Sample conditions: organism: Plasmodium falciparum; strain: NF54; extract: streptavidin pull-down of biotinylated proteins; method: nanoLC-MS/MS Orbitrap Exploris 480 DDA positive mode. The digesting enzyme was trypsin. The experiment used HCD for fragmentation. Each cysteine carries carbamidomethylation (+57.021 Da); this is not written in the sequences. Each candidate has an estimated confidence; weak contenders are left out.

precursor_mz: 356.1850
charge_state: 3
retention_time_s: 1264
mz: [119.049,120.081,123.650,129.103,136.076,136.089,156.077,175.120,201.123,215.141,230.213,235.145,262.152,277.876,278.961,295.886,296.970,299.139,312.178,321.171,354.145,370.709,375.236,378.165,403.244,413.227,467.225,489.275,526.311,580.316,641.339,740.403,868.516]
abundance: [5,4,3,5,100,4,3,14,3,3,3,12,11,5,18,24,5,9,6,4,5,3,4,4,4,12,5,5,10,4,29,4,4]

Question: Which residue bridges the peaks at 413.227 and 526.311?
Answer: Delta = 113.084; match: leucine or isoleucine (L/I) (residue mass 113.084).

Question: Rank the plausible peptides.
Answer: YYVDITHR (prob. 0.99)

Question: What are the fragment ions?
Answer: 175.120 -> y1; 312.178 -> y2; 413.227 -> y3; 526.311 -> y4; 641.339 -> y5; 321.171 -> y5^2; 740.403 -> y6; 370.709 -> y6^2; 299.139 -> a2; 215.141 -> internal IT; 378.165 -> internal YVD; 467.225 -> internal DITH; 136.076 -> immonium Y

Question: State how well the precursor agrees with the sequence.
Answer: Against the calculated m/z of 356.1821, the error is +8.3 ppm.